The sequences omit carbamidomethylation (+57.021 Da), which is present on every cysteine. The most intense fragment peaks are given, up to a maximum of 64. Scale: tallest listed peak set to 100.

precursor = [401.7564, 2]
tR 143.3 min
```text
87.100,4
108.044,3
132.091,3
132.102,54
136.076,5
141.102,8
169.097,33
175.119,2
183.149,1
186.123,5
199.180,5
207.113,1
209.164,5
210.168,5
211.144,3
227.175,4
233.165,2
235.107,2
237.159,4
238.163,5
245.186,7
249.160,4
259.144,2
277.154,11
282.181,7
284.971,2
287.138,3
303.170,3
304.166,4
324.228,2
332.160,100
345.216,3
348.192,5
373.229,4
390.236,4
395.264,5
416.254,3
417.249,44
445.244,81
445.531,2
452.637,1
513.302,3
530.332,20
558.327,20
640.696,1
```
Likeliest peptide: FIPSLLI (prob. 75%)
Measured neutral mass: 801.498 Da
Identified fragments:
```text
87.100,4 <unassigned>
108.044,3 <unassigned>
132.091,3 <unassigned>
132.102,54 <y1+>
136.076,5 <unassigned>
141.102,8 <unassigned>
169.097,33 <unassigned>
175.119,2 <unassigned>
183.149,1 <unassigned>
186.123,5 <unassigned>
199.180,5 <unassigned>
207.113,1 <unassigned>
209.164,5 <unassigned>
210.168,5 <unassigned>
211.144,3 <unassigned>
227.175,4 <y2-H2O+>
233.165,2 <a2+>
235.107,2 <unassigned>
237.159,4 <unassigned>
238.163,5 <unassigned>
245.186,7 <y2+>
249.160,4 <unassigned>
259.144,2 <unassigned>
277.154,11 <unassigned>
282.181,7 <unassigned>
284.971,2 <unassigned>
287.138,3 <unassigned>
303.170,3 <unassigned>
304.166,4 <unassigned>
324.228,2 <unassigned>
332.160,100 <unassigned>
345.216,3 <unassigned>
348.192,5 <unassigned>
373.229,4 <unassigned>
390.236,4 <unassigned>
395.264,5 <unassigned>
416.254,3 <unassigned>
417.249,44 <a4+>
445.244,81 <b4+>
445.531,2 <unassigned>
452.637,1 <unassigned>
513.302,3 <unassigned>
530.332,20 <a5+>
558.327,20 <b5+>
640.696,1 <unassigned>
```

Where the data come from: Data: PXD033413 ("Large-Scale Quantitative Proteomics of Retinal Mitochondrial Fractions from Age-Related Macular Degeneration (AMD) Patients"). The biological material was derived from Homo sapiens. Digestion protease: trypsin. Instrument of acquisition: Orbitrap Fusion Lumos.